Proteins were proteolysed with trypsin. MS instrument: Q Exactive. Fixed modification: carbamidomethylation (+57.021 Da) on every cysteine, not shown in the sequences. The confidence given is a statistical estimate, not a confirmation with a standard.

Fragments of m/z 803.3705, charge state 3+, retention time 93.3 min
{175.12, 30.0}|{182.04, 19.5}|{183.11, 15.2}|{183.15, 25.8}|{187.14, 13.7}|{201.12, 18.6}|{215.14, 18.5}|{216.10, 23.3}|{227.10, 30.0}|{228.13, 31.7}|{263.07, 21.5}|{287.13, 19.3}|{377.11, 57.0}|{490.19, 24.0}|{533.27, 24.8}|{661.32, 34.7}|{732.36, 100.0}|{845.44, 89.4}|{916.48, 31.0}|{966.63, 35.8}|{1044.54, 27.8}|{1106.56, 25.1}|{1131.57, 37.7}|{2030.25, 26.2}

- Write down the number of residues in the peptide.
  Its length is 21 residues.

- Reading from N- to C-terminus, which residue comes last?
  Arginine, i.e. R.

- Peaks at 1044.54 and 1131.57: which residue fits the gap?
  The difference is 87.03, which corresponds to serine (S), residue mass 87.03.

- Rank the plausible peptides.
  DM[Oxidation]NIADFDPELSQAIAQETQR (near certain)

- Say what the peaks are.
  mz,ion
175.12,y1
533.27,y4
661.32,y5
732.36,y6
845.44,y7
916.48,y8
1044.54,y9
1131.57,y10
263.07,b2
377.11,b3
490.19,b4
183.11,internal LS-H2O
201.12,internal LS
216.10,internal SQ
227.10,internal PE
228.13,internal NI

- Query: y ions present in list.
  y1, y4, y5, y6, y7, y8, y9 and y10.

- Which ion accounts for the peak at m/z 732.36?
  At m/z 732.36: y6, corresponding to the last 6 residues (AQETQR), charge 1+.

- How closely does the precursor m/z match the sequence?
  The theoretical m/z is 803.3727, which gives an error of -2.7 ppm.